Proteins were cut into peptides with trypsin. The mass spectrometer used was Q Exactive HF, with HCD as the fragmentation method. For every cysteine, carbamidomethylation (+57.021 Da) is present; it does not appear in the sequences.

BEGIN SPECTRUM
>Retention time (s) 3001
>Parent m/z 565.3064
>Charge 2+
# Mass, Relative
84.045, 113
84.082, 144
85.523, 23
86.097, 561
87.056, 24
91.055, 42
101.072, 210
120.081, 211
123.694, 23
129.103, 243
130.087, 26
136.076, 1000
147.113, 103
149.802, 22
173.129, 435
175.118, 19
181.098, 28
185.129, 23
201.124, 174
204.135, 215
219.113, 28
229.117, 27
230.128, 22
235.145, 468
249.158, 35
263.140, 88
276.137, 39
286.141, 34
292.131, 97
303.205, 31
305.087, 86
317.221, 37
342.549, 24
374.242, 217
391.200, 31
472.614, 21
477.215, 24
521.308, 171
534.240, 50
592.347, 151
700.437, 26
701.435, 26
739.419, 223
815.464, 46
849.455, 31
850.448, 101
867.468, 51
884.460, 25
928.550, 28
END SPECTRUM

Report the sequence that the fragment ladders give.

The precursor's neutral mass is 1128.598 Da, given m/z 565.3064 and charge 2+.

From the C-terminus, the y series, with water plus one proton (19.018) as its origin:
y1 147.113: +128.095 = K
y2 204.135: +57.022 = G
y3 317.221: +113.086 = L/I
y4 374.242: +57.021 = G
y5 521.308: +147.066 = F
y6 592.347: +71.039 = A
y7 739.419: +147.072 = F
y8 867.468: +128.049 = Q
MH+ exceeds the last y ion by 262.14, corresponding to a gap consistent with V + Y

The b ladder begins at 1.007 (a proton) and is read from the N-terminus:
b2 263.140: +262.133 = a gap consistent with V + Y
b3 391.200: +128.060 = Q

From these steps alone: {262.133}QFAFGLGK. Read L as L or I.

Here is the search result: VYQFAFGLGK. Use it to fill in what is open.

262.133: VY, 262.132 by calculation
The peptide's calculated mass is 1128.597 Da.

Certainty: almost certain, 99%
Explained peaks:
mz,ion
84.045,immonium Q-NH3
84.082,immonium K-NH3
86.097,immonium L/I
101.072,immonium Q
120.081,immonium F
129.103,y(1)-H2O
130.087,y(1)-NH3
136.076,immonium Y
147.113,y(1)
204.135,y(2)
219.113,internal-FA
235.145,a(2)
263.140,b(2)
276.137,internal-QF
292.131,internal-YQ
317.221,y(3)
374.242,y(4)
391.200,b(3)
521.308,y(5)
592.347,y(6)
739.419,y(7)
850.448,y(8)-NH3
867.468,y(8)